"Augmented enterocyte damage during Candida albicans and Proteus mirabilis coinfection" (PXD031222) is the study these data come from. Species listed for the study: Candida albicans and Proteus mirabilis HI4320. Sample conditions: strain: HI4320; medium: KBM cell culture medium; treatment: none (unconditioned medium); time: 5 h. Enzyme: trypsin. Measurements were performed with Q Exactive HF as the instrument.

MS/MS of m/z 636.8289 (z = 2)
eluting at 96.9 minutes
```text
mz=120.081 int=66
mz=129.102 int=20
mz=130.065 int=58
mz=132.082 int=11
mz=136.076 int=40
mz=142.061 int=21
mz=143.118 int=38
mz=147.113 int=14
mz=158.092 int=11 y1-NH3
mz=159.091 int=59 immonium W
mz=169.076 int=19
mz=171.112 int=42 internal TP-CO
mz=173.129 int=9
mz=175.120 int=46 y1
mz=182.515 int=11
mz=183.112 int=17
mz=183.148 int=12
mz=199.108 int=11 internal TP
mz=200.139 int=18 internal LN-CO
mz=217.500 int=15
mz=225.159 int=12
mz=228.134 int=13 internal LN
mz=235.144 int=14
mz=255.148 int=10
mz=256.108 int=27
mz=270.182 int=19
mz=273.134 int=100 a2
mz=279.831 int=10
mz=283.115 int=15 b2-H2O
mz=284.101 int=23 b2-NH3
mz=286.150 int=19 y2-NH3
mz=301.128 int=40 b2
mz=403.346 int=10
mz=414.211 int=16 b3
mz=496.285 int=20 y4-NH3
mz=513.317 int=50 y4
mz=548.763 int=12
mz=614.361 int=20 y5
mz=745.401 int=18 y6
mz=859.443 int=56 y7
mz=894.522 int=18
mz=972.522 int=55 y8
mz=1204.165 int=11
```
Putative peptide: NWLNMTPIQR 99%
PTMs: none | Elemental formula: C56H89N17O15S | Theoretical neutral mass: 1271.6445 Da | Mass error: -1.0 ppm | Backbone bonds with an ion: 6 of 9